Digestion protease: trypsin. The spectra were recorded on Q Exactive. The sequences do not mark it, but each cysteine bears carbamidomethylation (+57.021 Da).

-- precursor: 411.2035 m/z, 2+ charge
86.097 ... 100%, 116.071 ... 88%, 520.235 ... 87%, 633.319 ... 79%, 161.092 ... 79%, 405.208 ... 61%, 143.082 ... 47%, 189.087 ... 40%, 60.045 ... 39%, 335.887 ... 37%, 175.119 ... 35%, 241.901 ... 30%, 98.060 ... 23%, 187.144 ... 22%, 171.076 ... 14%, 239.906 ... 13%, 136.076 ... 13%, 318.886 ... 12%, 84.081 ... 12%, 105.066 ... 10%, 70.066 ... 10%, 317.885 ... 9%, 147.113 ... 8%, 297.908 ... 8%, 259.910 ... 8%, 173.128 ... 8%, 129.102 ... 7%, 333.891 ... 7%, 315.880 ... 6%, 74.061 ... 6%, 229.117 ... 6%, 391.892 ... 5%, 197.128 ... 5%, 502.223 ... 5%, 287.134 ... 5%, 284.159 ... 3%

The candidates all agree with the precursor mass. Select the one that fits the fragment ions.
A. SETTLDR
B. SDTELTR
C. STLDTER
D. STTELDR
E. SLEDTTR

Which one? C, STLDTER.

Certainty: strong, 90%
What each peak is:
* 175.119 = y1
* 405.208 = y3
* 520.235 = y4
* 633.319 = y5
* 189.087 = b2
* 287.134 = y2-NH3
* 502.223 = y4-H2O
* 171.076 = b2-H2O
* 284.159 = b3-H2O
* 60.045 = a1
* 161.092 = a2
* 229.117 = int. LD
* 74.061 = imm(T)
* 86.097 = imm(L/I)